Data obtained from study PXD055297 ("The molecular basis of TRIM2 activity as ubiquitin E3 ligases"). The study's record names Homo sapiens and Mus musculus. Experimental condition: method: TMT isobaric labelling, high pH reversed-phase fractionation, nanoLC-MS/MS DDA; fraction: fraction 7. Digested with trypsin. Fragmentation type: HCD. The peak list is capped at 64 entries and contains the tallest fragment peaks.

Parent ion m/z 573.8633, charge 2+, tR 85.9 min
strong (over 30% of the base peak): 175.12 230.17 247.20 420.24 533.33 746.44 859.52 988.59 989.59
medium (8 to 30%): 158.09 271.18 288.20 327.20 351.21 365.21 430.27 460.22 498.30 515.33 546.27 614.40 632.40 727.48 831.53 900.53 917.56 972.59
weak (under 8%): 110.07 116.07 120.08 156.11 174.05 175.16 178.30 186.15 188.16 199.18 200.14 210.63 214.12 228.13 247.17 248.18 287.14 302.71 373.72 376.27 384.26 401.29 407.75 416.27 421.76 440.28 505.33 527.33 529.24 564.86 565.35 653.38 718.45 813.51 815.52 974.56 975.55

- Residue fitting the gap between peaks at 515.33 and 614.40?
  With a residue mass of 99.07, valine (V) matches the gap of 99.07.

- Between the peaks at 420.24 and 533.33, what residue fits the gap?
  The interval measures 113.09 and matches leucine or isoleucine (L/I), residue mass 113.08.

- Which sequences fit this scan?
  [TMT6plex]-W[Trp->Kynurenin]IVNLIR, 90%

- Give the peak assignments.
  m/z 175.12: y(1) +R
m/z 288.20: y(2) +I
m/z 401.29: y(3) +L
m/z 515.33: y(4) +N
m/z 614.40: y(5) +V
m/z 727.48: y(6) +I
m/z 420.24: b(1) +[TMT6plex]-W[Trp->Kynurenin]
m/z 533.33: b(2) +I
m/z 632.40: b(3) +V
m/z 746.44: b(4) +N
m/z 859.52: b(5) +L
m/z 158.09: y(1)-NH3
m/z 271.18: y(2)-NH3
m/z 384.26: y(3)-NH3
m/z 498.30: y(4)-NH3
m/z 505.33: a(2)
m/z 831.53: a(5)
m/z 564.86: precursor-H2O++
m/z 565.35: precursor-NH3++
m/z 200.14: internal NL-CO
m/z 214.12: internal VN
m/z 228.13: internal NL
m/z 327.20: internal IVN
m/z 440.28: internal IVNL
m/z 230.17: tag ion